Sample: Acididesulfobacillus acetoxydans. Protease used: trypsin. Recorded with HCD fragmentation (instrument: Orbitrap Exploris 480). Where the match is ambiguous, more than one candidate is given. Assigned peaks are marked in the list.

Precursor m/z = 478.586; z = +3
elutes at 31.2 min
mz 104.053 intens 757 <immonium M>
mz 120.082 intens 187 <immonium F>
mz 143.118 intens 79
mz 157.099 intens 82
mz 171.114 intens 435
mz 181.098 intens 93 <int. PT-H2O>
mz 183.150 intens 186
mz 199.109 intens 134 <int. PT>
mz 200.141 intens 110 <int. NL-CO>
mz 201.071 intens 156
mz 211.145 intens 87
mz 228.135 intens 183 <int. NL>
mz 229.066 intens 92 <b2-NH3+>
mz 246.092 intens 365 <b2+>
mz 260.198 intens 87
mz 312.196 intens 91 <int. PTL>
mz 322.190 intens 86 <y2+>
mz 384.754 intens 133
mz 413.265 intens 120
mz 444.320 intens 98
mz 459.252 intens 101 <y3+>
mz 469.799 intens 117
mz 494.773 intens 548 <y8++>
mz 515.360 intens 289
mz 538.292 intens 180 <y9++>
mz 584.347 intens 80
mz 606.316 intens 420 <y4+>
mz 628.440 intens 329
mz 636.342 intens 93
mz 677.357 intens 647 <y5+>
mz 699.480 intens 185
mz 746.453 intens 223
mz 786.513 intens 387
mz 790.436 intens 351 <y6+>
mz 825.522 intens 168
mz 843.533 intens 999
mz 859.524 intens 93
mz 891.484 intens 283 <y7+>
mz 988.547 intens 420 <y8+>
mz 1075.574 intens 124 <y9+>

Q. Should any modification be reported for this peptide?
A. Negative.

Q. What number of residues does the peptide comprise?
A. It has 12 residues.

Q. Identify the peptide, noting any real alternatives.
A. MNLSPTLAFHFR
Reliability: very high
Looks chimeric with: IGSALAALLK/2 at m/z 478.81, with b2+ (171.114) | y2+ (260.198) | y4+ (444.320) | y5+ (515.360) | b7+ (584.347) | y6+ (628.440) | y7+ (699.480) | y8+ (786.513) | y9+ (843.533)